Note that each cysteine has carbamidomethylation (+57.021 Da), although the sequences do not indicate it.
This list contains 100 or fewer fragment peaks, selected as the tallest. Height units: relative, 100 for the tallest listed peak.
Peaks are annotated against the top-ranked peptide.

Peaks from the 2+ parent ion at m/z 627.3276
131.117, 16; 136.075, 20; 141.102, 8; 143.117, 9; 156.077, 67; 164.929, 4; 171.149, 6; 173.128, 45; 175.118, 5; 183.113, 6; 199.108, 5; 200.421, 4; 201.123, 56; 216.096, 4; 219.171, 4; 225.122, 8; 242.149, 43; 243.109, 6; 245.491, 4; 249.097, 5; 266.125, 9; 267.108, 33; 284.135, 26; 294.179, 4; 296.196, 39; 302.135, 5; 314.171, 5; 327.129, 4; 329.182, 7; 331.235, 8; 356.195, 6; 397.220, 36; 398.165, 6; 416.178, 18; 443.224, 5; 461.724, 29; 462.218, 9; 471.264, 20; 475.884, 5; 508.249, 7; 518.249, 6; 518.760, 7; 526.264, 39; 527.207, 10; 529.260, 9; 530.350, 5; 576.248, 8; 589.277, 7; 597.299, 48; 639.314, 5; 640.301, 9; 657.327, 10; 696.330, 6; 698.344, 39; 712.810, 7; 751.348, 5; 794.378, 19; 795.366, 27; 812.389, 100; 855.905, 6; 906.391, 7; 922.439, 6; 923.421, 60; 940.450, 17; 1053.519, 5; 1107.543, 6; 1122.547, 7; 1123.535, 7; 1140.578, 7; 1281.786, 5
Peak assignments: y7 at 812.389 | y1 at 156.077 | y8-17 at 923.421 | b2 at 201.123 | y5 at 597.299 | a2 at 173.128 | int. LQ at 242.149 | b3-18 at 296.196 | y4 at 526.264 | y6 at 698.344 | y3 at 397.220 | y2-17 at 267.108 | y8-18^2 at 461.724 | y7-17 at 795.366 | y2 at 284.135 | y7-18 at 794.378 | int. NTAE at 416.178 | y8 at 940.450 | y8-17^2 at 462.218 | y2-18 at 266.125 | y4-18 at 508.249 | int. SLQ at 329.182 | y10-18 at 1122.547 | y10-17 at 1123.535 | y9-17^2 at 518.760 | y10 at 1140.578 | y8-18 at 922.439 | int. QN at 243.109 | int. LQN at 356.195 | b2-18 at 183.113 | int. AEI at 314.171 | y9 at 1053.519 | int. TAE at 302.135 | int. SLQN at 443.224 | int. NT at 216.096
Proposed peptides: {"LSLQNTAEIQH": 0.99}
Mods: none
Error: -0.4 ppm
Bond coverage: 10 of 10
Protein match: Stanniocalcin-2 (Stc2, O88452)
Position in protein: 45-55
Precursor neutral mass: 1252.641 Da
Specificity: one end was not made by the enzyme
Residues whose order the peaks leave open: none

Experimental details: Digested with trypsin. Spectra were acquired by HCD fragmentation; the instrument was Q Exactive.